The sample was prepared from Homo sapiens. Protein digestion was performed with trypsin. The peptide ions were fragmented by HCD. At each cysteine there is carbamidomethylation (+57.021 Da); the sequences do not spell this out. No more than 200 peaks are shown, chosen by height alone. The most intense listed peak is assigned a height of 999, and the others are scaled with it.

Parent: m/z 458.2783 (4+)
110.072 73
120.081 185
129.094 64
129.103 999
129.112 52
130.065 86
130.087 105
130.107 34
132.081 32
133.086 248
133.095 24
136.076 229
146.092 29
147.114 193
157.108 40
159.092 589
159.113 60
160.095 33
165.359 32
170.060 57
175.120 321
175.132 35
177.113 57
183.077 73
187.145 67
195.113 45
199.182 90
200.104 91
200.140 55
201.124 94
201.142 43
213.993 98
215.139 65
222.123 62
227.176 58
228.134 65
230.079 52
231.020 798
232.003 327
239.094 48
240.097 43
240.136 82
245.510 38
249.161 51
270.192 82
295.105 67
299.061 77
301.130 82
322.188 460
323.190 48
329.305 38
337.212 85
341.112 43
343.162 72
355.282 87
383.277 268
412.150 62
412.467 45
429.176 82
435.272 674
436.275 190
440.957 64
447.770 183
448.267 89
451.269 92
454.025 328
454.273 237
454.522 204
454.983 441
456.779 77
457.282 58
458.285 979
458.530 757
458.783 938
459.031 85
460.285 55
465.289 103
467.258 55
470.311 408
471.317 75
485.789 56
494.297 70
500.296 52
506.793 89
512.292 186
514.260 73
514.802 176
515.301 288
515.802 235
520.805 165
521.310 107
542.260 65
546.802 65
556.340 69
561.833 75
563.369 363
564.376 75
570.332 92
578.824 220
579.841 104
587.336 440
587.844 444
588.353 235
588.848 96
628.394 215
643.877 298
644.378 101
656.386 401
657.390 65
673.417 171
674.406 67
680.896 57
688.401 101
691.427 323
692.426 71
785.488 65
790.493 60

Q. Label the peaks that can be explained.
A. 435.272 [y3], 159.092 [immonium W], 322.188 [y2], 470.311 [b4], 656.386 [b5], 563.369 [y4], 454.025 [precursor-17(4+)], 691.427 [y5], 175.120 [y1], 515.301 [y8-17(2+)], 383.277 [b3], 454.273 [y10(3+)], 515.802 [y8-17(2+) 13C], 628.394 [a5], 436.275 [y3 13C], 512.292 [b8-17(2+)], 120.081 [immonium F], 447.770 [b7-18(2+)], 520.805 [b8(2+)], 521.310 [b8(2+) 13C], 201.124 [int(LS)], 451.269 [y7-17(2+)], 570.332 [b9(2+)], 199.182 [int(LL-28)], 448.267 [b7-17(2+)], 355.282 [a3], 270.192 [b2], 471.317 [b4 13C], 564.376 [y4 13C], 561.833 [b9-17(2+)], 692.426 [y5 13C], 674.406 [y5-17], 228.134 [int(QV)], 657.390 [b5 13C], 790.493 [y6], 227.176 [int(LL)], 680.896 [y10(2+)], 200.140 [int(QV-28)], 129.112 [a1], 323.190 [y2 13C], 157.108 [y1-18], 160.095 [immonium W 13C]

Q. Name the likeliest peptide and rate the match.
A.
1. RLLSWKQQVQKLFR - 0.99

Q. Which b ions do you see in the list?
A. b2, b3, b4, b5, b8 and b9.

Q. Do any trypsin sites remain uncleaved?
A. 3 found, after R1, K6 and K11.

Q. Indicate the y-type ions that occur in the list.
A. y1, y2, y3, y4, y5, y6 and y10.

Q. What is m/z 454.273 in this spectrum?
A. m/z 454.273, ion y10(3+), the last 10 residues (WKQQVQKLFR), charge 3+.